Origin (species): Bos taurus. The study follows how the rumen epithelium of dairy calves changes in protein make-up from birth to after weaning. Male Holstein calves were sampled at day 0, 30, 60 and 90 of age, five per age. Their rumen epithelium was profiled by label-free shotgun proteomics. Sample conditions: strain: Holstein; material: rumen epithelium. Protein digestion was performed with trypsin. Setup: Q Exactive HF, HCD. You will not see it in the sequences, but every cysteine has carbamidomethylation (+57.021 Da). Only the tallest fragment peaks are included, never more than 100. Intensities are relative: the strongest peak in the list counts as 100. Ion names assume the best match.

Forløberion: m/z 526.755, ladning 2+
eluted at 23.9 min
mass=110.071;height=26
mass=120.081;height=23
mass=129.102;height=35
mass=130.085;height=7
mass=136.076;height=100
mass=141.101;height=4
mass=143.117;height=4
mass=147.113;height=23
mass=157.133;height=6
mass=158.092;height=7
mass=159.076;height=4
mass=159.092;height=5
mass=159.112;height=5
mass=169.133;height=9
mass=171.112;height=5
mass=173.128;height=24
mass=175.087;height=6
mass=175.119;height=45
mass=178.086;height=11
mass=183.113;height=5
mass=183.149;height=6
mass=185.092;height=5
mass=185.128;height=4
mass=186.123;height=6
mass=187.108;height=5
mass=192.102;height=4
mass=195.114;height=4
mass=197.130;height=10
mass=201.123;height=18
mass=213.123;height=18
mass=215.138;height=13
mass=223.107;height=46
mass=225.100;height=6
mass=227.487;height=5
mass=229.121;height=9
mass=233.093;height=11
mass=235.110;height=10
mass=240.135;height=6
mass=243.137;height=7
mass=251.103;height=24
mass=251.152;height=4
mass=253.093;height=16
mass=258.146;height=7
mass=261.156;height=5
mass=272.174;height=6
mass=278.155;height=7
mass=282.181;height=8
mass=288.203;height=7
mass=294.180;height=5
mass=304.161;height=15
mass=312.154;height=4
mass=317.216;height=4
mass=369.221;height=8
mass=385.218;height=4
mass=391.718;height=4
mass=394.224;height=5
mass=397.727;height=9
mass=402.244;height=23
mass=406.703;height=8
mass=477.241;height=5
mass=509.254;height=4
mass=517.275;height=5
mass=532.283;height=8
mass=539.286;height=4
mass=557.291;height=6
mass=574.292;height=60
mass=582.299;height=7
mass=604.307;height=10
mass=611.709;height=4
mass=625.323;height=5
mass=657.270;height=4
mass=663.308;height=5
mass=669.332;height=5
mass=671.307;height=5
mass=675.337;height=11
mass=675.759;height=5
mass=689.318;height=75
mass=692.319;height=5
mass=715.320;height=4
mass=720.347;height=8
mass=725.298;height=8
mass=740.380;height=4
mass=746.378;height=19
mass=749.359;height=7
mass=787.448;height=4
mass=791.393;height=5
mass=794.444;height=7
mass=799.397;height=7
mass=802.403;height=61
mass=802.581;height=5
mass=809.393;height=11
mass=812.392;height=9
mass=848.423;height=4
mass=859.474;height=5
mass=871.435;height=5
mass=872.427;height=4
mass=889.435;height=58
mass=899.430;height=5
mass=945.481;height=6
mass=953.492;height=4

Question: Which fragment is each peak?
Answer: 175.119 -> y1; 288.203 -> y2; 402.244 -> y3; 517.275 -> y4; 574.292 -> y5; 689.318 -> y6; 802.403 -> y7; 889.435 -> y8; 251.103 -> b2; 158.092 -> y1-NH3; 385.218 -> y3-NH3; 671.307 -> y6-H2O; 871.435 -> y8-H2O; 233.093 -> b2-H2O; 223.107 -> a2; 173.128 -> internal SL-CO; 183.113 -> internal SL-H2O; 201.123 -> internal SL; 136.076 -> Imm-Y

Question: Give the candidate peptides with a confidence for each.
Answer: YSLDGDNIR
Conf.: 99%

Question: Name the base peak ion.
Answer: m/z 136.076 corresponds to Imm-Y, i.e. the immonium ion of tyrosine.

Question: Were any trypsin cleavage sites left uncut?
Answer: There are none.

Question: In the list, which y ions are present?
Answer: y1, y2, y3, y4, y5, y6, y7 and y8.

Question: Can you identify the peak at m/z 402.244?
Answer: m/z 402.244 represents y3, namely the last 3 residues (NIR), charge 1+.